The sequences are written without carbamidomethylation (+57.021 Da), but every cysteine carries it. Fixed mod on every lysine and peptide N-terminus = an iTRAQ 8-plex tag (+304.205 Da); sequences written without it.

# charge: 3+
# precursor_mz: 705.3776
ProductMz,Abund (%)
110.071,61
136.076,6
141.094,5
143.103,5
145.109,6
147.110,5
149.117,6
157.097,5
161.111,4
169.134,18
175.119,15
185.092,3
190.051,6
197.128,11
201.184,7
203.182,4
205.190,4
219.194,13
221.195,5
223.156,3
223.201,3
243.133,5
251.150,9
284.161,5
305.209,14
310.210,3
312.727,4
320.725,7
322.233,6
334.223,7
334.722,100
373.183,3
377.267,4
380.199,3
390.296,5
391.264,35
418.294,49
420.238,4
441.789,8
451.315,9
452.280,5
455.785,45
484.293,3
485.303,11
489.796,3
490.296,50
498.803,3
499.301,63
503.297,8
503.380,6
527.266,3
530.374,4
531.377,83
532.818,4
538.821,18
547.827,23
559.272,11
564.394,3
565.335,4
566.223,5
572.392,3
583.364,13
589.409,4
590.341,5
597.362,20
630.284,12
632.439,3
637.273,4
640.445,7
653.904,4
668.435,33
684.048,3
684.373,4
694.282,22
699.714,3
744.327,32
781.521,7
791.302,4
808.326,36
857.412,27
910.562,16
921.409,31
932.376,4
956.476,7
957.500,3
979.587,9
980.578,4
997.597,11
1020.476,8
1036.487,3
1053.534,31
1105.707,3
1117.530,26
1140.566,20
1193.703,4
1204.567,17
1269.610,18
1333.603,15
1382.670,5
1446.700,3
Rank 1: LIHLESPVLNGAEM[+15.9949]DR
Confidence in the match: 0.99
Monoisotopic mass: 2113.1144 Da | Intensity explained: 81% | Bond coverage: 12 of 15 | Protein: glutamate synthase (ferredoxin) (PHATRDRAFT_56605, B7FPU3) | Residues: 656-671 | Species: Phaeodactylum tricornutum | Precursor neutral mass: 2113.111 Da | Stretches of unproven order: G11-A12, E13-D15
Fragment assignments: {"110.071": "immonium H", "157.097": "internal SP-28", "169.134": "internal PV-28", "175.119": "y1", "185.092": "internal SP", "197.128": "internal PV", "223.156": "internal IH-28", "243.133": "internal LE", "251.150": "internal IH", "284.161": "internal SPV", "310.210": "internal PVL", "334.722": "b3^2", "373.183": "y3-64", "390.296": "a1", "391.264": "b4^2", "418.294": "b1", "455.785": "b5^2", "490.296": "b6-18^2", "499.301": "b6^2", "503.380": "a2", "527.266": "y10-64^2", "531.377": "b2", "538.821": "b7-18^2", "547.827": "b7^2", "559.272": "y10^2", "566.223": "y4", "597.362": "b8^2", "630.284": "y6-64", "640.445": "a3", "653.904": "b9^2", "668.435": "b3", "684.048": "prec-64^3", "694.282": "y6", "744.327": "y7-64", "781.521": "b4", "791.302": "y7-17", "808.326": "y7", "857.412": "y8-64", "910.562": "b5", "921.409": "y8", "956.476": "y9-64", "979.587": "b6-18", "997.597": "b6", "1020.476": "y9", "1053.534": "y10-64", "1117.530": "y10", "1140.566": "y11-64", "1193.703": "b8", "1204.567": "y11", "1269.610": "y12-64", "1333.603": "y12", "1446.700": "y13"}

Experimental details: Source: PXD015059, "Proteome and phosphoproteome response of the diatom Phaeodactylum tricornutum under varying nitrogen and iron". The sample was prepared from Phaeodactylum tricornutum. For digestion, trypsin was used. Measurements were performed with LTQ Orbitrap Velos as the instrument.